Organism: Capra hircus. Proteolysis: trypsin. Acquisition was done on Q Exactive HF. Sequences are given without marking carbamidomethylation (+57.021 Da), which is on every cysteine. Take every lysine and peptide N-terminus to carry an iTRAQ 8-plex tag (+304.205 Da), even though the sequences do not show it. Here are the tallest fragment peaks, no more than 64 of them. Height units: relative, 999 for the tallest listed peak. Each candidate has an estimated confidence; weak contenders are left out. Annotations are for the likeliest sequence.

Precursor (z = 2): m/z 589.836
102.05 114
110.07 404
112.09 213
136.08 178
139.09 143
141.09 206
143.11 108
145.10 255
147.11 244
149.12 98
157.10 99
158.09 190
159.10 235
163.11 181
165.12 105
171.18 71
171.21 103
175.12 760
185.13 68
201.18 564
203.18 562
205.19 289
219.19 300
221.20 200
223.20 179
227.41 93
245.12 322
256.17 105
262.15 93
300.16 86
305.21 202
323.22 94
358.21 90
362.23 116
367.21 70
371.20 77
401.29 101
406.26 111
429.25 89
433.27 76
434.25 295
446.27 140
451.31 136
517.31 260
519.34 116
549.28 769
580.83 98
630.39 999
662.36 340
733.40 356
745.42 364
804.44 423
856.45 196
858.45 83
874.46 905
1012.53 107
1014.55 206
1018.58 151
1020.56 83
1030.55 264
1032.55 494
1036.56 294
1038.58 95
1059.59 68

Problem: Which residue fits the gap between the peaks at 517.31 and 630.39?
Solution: gap=113.08; residue=leucine or isoleucine (L/I); residue mass=113.08

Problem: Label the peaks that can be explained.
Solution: 175.12 is y1, 262.15 is y2, 446.27 is y4, 517.31 is y5, 630.39 is y6, 745.42 is y7, 434.25 is b1, 549.28 is b2, 662.36 is b3, 733.40 is b4, 804.44 is b5, 158.09 is y1-NH3, 245.12 is y2-NH3, 358.21 is y3-NH3, 429.25 is y4-NH3, 406.26 is a1, 580.83 is precursor-H2O^2, 256.17 is int. IAA, 300.16 is int. DIA, 102.05 is imm E, 112.09 is imm R-NH3

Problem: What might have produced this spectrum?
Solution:
1. EDIAALSR | 99%